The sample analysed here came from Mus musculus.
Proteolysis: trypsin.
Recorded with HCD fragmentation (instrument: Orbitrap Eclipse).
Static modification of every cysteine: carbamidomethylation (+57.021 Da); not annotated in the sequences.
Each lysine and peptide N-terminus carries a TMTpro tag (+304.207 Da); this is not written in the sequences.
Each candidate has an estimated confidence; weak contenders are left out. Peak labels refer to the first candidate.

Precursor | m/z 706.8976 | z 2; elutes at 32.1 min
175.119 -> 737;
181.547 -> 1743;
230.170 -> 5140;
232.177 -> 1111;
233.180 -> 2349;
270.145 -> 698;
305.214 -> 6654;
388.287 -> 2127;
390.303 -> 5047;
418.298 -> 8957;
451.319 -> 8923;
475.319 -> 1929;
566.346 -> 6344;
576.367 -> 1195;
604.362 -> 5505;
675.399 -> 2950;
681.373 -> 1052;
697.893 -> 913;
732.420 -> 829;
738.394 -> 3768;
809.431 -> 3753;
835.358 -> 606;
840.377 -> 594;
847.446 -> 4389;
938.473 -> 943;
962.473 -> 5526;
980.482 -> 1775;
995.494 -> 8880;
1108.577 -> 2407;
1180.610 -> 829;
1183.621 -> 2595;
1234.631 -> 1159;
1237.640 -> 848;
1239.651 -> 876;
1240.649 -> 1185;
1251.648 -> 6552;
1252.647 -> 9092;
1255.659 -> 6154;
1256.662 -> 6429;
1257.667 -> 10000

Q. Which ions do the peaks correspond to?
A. 451.319 y1+ +K, 566.346 y2+ +D, 681.373 y3+ +D, 738.394 y4+ +G, 809.431 y5+ +A, 938.473 y6+ +E, 995.494 y7+ +G, 418.298 b1+ +I, 475.319 b2+ +G, 604.362 b3+ +E, 675.399 b4+ +A, 732.420 b5+ +G, 847.446 b6+ +D, 962.473 b7+ +D, 390.303 a1+, 576.367 a3+, 697.893 p-H2O++, 305.214 whole tag

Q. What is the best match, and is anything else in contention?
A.
  IGEAGDDK	0.99

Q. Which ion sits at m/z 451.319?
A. m/z 451.319 = y1+; the last residue (K), charge 1+.

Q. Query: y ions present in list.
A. y1, y2, y3, y4, y5, y6 and y7.

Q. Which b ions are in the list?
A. b1, b2, b3, b4, b5, b6 and b7.